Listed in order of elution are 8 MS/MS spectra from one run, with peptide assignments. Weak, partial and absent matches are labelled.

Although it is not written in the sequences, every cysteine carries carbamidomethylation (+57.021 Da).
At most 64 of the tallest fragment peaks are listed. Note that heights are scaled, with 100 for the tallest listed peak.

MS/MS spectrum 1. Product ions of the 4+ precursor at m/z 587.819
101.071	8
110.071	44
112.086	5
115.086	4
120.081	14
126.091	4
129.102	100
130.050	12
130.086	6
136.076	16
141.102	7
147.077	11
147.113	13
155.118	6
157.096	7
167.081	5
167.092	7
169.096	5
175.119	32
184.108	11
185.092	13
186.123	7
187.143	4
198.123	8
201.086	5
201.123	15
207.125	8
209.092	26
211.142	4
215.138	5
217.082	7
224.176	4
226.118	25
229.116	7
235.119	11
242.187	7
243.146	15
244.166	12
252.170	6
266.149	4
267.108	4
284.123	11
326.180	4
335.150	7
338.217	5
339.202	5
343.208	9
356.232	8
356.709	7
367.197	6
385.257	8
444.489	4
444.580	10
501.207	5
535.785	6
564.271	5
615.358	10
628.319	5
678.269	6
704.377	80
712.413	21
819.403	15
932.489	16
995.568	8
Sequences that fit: no confident match

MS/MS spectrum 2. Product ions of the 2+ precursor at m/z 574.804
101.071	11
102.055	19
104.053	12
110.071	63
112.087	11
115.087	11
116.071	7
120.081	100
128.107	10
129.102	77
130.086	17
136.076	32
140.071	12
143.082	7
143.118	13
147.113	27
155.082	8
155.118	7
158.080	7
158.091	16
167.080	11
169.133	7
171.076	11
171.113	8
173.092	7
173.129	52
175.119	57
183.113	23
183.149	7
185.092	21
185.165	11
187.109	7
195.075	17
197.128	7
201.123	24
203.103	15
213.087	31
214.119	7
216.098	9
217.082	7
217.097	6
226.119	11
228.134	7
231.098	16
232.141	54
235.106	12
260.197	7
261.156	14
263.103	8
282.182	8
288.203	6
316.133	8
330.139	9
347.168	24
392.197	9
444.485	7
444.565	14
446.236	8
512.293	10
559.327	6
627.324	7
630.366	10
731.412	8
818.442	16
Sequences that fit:
- VTVLNTEMNK - moderate, 65%
Labelled peaks: 129.102: y1-H2O, 173.129: a2, 147.113: y1, 201.123: b2, 183.113: b2-H2O, 102.055: imm E, 130.086: y1-NH3, 261.156: y2, 104.053: imm M, 392.197: y3, 282.182: b3-H2O

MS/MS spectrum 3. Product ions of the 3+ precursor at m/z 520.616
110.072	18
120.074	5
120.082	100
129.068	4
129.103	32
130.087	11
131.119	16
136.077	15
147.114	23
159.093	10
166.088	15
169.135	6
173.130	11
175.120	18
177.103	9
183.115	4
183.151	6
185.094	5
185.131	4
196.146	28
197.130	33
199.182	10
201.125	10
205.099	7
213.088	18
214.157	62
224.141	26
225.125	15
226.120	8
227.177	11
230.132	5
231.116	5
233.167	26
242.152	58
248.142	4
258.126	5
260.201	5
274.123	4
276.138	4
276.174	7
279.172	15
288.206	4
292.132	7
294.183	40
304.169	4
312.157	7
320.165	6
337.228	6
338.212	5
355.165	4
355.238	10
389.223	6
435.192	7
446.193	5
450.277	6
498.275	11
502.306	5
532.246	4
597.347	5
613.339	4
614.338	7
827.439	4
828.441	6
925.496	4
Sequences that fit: unassigned

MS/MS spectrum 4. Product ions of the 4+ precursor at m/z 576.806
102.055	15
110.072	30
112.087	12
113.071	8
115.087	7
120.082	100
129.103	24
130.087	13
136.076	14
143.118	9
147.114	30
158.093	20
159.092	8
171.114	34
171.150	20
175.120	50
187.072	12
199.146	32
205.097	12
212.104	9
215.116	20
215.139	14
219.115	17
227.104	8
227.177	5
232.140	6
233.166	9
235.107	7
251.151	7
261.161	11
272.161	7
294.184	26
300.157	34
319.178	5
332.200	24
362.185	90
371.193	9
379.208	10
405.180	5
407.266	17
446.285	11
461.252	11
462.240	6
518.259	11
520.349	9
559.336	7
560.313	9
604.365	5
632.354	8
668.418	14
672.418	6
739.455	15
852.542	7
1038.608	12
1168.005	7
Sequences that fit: no reliable match

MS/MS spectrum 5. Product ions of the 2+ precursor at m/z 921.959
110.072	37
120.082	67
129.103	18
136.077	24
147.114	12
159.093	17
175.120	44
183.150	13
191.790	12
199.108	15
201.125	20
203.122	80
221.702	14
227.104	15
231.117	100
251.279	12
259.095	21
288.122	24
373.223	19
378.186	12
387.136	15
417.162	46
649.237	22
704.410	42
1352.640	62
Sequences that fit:
- MVFLPECFDFIAPTR - strong, 90%
PTMs: only the fixed ones
Calculated monoisotopic mass: 1841.8844 Da
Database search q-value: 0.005
Order not shown by the fragments: M1-V2, P5-D9, F10-A12, P13-T14
Labelled peaks: 231.117: b2, 203.122: a2, 120.082: imm F, 1352.640: y11, 175.120: y1, 704.410: y6, 373.223: y3, 387.136: internal PEC, 199.108: internal PT, 227.104: internal PE, 378.186: b3

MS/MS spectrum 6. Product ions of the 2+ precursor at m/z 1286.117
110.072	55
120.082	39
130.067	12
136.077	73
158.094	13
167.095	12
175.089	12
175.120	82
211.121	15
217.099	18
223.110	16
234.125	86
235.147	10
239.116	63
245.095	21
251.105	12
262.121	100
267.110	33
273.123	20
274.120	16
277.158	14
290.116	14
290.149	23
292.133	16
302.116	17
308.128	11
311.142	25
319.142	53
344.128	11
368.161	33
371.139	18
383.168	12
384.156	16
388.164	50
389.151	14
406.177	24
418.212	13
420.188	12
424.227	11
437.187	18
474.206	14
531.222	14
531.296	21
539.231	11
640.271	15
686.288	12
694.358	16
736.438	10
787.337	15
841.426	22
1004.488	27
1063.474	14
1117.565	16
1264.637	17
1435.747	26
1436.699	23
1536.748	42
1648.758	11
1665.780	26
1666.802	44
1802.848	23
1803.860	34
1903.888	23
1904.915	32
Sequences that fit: unidentified

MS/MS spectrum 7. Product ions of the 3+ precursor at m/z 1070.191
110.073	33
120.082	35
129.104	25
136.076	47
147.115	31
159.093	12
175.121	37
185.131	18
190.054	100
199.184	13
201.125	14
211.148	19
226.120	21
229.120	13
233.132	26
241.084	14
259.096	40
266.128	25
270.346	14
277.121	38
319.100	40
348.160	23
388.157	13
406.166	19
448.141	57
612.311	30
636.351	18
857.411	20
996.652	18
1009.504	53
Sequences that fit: no peptide assigned

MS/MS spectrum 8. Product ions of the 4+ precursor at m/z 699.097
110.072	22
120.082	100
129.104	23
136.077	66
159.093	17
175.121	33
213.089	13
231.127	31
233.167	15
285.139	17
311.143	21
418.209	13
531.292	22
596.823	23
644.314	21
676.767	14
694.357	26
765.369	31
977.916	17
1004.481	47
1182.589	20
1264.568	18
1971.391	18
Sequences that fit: none found

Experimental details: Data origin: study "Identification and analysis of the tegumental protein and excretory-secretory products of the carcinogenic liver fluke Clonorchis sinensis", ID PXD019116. Species listed for the study: Rattus norvegicus and Clonorchis sinensis. Proteins were cut into peptides with trypsin. The instrument used was LTQ Orbitrap Elite.